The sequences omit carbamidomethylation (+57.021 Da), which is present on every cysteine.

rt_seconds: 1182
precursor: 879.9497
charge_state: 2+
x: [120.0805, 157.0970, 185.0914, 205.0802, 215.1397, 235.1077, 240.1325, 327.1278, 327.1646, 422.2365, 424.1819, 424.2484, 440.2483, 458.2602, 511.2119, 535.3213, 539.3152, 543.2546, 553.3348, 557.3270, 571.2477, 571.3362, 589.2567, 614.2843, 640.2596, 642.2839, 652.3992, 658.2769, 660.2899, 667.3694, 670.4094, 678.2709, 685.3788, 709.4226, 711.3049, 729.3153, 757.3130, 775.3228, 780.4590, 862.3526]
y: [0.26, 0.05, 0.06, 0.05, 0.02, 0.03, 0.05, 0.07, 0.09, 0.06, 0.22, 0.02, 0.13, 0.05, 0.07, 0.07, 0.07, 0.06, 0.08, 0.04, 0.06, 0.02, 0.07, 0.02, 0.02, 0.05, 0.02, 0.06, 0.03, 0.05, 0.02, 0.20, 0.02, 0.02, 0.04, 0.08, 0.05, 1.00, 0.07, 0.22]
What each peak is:
* 205.0802 = y2
* 678.2709 = y7
* 775.3228 = y8
* 862.3526 = y9
* 458.2602 = b5
* 571.3362 = b6
* 670.4094 = b7
* 757.3130 = y8-H2O
* 240.1325 = b3-H2O
* 440.2483 = b5-H2O
* 553.3348 = b6-H2O
* 652.3992 = b7-H2O
* 709.4226 = b8-H2O
* 780.4590 = b9-H2O
* 157.0970 = internal-VG
* 185.0914 = internal-SP
* 215.1397 = internal-TI
* 327.1278 = internal-PGGD
* 424.1819 = internal-PPGGD
* 571.2477 = internal-PPGGDF
* 120.0805 = Imm-F
Leading candidate: IGSVTIVGAVSPPGGDFAD
Probability: 90%
Mods: none | Calculated monoisotopic mass: 1757.8836 Da | Precursor mass error: +0.7 ppm | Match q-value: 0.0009 | Protein match: V-type proton ATPase catalytic subunit A (vatA, P54647) | Position in protein: 402-420 | Organism: Dictyostelium discoideum | Order not fixed by the main ion series: I1-T5, G8-V10, P13-F17, A18-D19

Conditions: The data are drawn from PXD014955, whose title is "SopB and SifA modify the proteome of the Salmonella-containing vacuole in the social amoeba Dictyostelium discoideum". Species listed for the study: Dictyostelium discoideum and Salmonella enterica subsp. enterica serovar Typhimurium str. 14028S. Experimental condition: fraction: gel slice 4. The protease here was trypsin. Data were collected with HCD fragmentation on Q Exactive.